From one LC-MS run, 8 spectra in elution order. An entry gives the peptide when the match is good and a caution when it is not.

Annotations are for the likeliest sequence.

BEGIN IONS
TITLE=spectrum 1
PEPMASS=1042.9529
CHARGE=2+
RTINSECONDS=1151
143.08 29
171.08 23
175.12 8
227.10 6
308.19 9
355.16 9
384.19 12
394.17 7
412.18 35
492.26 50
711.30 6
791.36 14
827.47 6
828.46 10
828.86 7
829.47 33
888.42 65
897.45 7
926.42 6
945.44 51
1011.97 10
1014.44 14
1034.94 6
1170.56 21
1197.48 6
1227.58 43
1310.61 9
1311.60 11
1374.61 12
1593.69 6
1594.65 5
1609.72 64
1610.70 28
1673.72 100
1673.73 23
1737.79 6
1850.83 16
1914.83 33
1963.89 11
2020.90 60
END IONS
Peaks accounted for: 143.08 = a_2 | 171.08 = b_2 | 175.12 = y_1 | 227.10 = int. P[Oxidation]P[Oxidation] | 355.16 = int. P[Oxidation]P[Oxidation]GA | 384.19 = a_5 | 394.17 = b_5-H2O | 412.18 = b_5 | 492.26 = y_4 | 711.30 = b_8 | 791.36 = y_7 | 828.86 = y_16-NH3^2 | 888.42 = y_8 | 945.44 = y_9 | 1014.44 = y_20^2 | 1170.56 = y_11 | 1197.48 = b_13 | 1227.58 = y_12 | 1310.61 = y_13-CH4SO | 1374.61 = y_13 | 1609.72 = y_16-CH4SO | 1673.72 = y_16 | 1737.79 = y_18-CH4SO | 1850.83 = y_19-CH4SO | 1914.83 = y_19 | 1963.89 = y_20-CH4SO
Likeliest peptide: GP[Oxidation]P[Oxidation]GAP[Oxidation]GEM[Oxidation]GPQGPP[Oxidation]GEP[Oxidation]GFR
Probability correct: 75%
Next best: n/a
Measured neutral mass: 2083.891 Da

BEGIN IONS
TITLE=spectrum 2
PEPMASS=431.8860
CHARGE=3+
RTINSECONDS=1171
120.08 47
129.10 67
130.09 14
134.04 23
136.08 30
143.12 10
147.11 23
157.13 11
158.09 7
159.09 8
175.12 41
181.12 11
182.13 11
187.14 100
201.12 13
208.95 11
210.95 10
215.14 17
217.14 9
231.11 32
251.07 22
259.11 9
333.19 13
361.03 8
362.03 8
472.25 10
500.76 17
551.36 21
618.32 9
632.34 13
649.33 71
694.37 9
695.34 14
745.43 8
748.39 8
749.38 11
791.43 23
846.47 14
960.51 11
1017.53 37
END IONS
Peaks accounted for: 120.08 = imm F | 158.09 = y_1-NH3 | 175.12 = y_1 | 259.11 = b_2-H2O | 472.25 = y_8-NH3^2 | 500.76 = y_9-NH3^2 | 632.34 = y_5 | 745.43 = y_6 | 846.47 = y_7 | 960.51 = y_8 | 1017.53 = y_9
Likeliest peptide: EFGNTLEDK[Methyl]AR
Probability correct: 45%
Next best: EFGNTLE[Methyl]DKAR, probability 35%; EFGNTLED[Methyl]KAR, probability 10%
Source protein: Apolipoprotein C-I (APOC1, P02654)
Residues: 39-49
Measured neutral mass: 1292.636 Da

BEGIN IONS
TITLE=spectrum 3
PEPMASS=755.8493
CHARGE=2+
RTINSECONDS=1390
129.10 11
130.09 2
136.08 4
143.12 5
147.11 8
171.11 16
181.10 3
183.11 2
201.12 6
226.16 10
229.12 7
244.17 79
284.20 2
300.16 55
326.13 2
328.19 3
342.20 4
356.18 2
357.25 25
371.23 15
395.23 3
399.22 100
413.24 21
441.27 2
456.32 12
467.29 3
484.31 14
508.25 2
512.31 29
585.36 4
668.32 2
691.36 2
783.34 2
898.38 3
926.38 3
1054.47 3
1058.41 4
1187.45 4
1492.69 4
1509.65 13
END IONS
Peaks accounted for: 129.10 = y_1-H2O | 130.09 = y_1-NH3 | 136.08 = imm Y | 147.11 = y_1 | 201.12 = a_2 | 229.12 = b_2 | 326.13 = b_3-H2O | 926.38 = y_7 | 1054.47 = y_8
Likeliest peptide: EVDLKDYEDQQ[Deamidated]K
Probability correct: 40%
Next best: EVDLKDYEDQ[Deamidated]QK, probability 35%
Measured neutral mass: 1509.684 Da

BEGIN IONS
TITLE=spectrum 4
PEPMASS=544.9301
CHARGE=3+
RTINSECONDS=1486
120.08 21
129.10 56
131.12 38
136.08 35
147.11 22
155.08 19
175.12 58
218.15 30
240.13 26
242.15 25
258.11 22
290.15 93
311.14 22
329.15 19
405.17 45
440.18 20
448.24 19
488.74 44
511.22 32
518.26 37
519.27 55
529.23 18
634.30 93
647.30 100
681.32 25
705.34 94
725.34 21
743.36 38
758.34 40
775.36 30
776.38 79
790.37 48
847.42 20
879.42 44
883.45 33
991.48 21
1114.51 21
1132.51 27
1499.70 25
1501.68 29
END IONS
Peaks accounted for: 129.10 = y_1-H2O | 147.11 = y_1 | 218.15 = y_2 | 242.15 = int. ALG | 258.11 = int. QQ[Deamidated] | 311.14 = b_3-H2O | 329.15 = b_3 | 440.18 = b_4-H2O | 448.24 = y_4 | 511.22 = b_5-H2O | 519.27 = y_5 | 529.23 = b_5 | 634.30 = y_6 | 681.32 = b_7-H2O | 705.34 = y_7 | 743.36 = y_16-H2O^2 | 776.38 = y_8 | 847.42 = y_9 | 991.48 = y_11 | 1114.51 = b_12
Likeliest peptide: EAQQ[Deamidated]ALGSAAADATEAK
Probability correct: 98%
Next best: n/a
Bonds covered: 11 of 16
Source protein: Laminin subunit gamma-1 (LAMC1, P11047)
Residues: 1407-1423
Measured neutral mass: 1631.768 Da

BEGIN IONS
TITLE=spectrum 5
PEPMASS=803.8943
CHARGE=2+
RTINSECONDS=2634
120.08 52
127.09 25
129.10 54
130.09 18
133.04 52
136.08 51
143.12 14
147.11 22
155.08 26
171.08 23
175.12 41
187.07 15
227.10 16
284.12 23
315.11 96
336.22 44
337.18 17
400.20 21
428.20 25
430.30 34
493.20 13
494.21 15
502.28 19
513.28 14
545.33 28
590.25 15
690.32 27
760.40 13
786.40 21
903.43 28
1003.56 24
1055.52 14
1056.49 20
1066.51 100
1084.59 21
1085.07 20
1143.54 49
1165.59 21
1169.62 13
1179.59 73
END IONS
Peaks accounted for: 127.09 = a_2 | 129.10 = y_1-H2O | 130.09 = y_1-NH3 | 133.04 = imm C(cam) | 136.08 = imm Y | 147.11 = y_1 | 155.08 = b_2 | 315.11 = b_3 | 400.20 = a_4 | 428.20 = b_4 | 430.30 = y_4 | 545.33 = y_5 | 1066.51 = y_9 | 1179.59 = y_10
Likeliest peptide: GPC[Carbamidomethyl]IIYNEDN[Deamidated]GIIK
Probability correct: 98%
Next best: n/a
Bonds covered: 7 of 13
Source protein: Large ribosomal subunit protein uL4 (RPL4, P36578)
Residues: 206-219
Measured neutral mass: 1605.774 Da

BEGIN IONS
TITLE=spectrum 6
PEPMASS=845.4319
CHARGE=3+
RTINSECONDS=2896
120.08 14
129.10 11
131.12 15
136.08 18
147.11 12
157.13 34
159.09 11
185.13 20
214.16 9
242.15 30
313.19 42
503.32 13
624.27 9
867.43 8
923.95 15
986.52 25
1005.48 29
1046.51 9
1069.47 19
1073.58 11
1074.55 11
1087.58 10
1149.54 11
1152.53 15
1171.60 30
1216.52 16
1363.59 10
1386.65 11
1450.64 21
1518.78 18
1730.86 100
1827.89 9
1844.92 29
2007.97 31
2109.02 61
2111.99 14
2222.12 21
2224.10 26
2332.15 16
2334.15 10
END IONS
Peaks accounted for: 129.10 = y_1-H2O | 136.08 = imm Y | 147.11 = y_1 | 157.13 = a_2 | 185.13 = b_2 | 214.16 = int. IQ-CO | 242.15 = int. IQ | 313.19 = b_3 | 503.32 = y_5 | 1046.51 = y_19-NH3^2 | 1073.58 = y_10 | 1518.78 = y_14 | 1730.86 = y_16 | 1827.89 = y_17-NH3 | 1844.92 = y_17 | 2007.97 = y_18 | 2109.02 = y_19 | 2222.12 = y_20 | 2332.15 = y_21-H2O
Likeliest peptide: AIQLTYNPDESSK[Methyl]PNMIDAATLK
Probability correct: 20%
Next best: AIQLTYNPDESSKPNMID[Methyl]AATLK, probability 5%; AIQLTYNPDE[Methyl]SSKPNMIDAATLK, probability 5%
Measured neutral mass: 2533.274 Da

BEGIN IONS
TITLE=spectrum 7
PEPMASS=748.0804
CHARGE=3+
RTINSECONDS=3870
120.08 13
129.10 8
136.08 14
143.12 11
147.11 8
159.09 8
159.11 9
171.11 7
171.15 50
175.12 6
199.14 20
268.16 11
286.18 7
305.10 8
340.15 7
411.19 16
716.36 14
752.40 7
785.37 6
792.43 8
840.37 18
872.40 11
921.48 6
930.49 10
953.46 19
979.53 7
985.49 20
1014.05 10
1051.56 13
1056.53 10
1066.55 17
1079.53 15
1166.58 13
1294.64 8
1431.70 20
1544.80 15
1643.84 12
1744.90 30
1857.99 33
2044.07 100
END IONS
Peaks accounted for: 129.10 = y_1-H2O | 136.08 = imm Y | 147.11 = y_1 | 159.09 = imm W | 171.15 = a_2 | 199.14 = b_2 | 268.16 = b_3-H2O | 286.18 = b_3 | 716.36 = y_11^2 | 752.40 = y_6 | 1014.05 = y_17-NH3^2 | 1051.56 = y_8 | 1166.58 = y_9 | 1294.64 = y_10 | 1431.70 = y_11 | 1544.80 = y_12 | 1643.84 = y_13 | 1744.90 = y_14 | 1857.99 = y_15 | 2044.07 = y_17
Likeliest peptide: VVSVLTVLHQDWLNGK[Methyl]EYK
Probability correct: 65%
Next best: VVSVLTVLHQDWLNGKE[Methyl]YK, probability 20%
Measured neutral mass: 2241.219 Da

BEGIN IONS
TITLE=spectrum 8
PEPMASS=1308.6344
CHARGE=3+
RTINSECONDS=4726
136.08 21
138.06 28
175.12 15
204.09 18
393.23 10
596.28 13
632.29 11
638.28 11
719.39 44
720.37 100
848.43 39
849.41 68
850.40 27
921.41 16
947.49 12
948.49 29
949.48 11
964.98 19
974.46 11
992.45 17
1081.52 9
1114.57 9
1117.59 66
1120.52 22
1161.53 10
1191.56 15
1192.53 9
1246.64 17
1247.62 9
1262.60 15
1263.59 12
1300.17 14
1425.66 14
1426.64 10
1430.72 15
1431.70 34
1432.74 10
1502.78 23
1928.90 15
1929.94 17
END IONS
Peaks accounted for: 136.08 = imm Y | 175.12 = y_1 | 393.23 = y_3 | 632.29 = b_6-H2O | 719.39 = y_6 | 848.43 = y_7 | 921.41 = b_9 | 947.49 = y_8 | 964.98 = y_18^2 | 974.46 = b_10-H2O | 992.45 = b_10 | 1117.59 = y_10 | 1120.52 = b_11 | 1191.56 = b_12 | 1246.64 = y_11 | 1262.60 = b_13 | 1425.66 = b_14 | 1431.70 = y_13 | 1502.78 = y_14
Likeliest peptide: ALC[Carbamidomethyl]GFTEAAAQAAYLVGVSDPNSQAGQQ[Deamidated]GLVEPTQFAR
Probability correct: 85%
Next best: n/a
Bonds covered: 16 of 37
Source protein: Talin-1 (TLN1, Q9Y490)
Residues: 1432-1469
Measured neutral mass: 3922.881 Da

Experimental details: This one is from Homo sapiens. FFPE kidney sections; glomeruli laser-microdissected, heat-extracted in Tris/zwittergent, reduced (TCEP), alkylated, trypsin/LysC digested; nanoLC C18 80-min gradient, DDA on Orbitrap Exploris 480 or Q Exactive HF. The enzyme used for digestion was trypsin.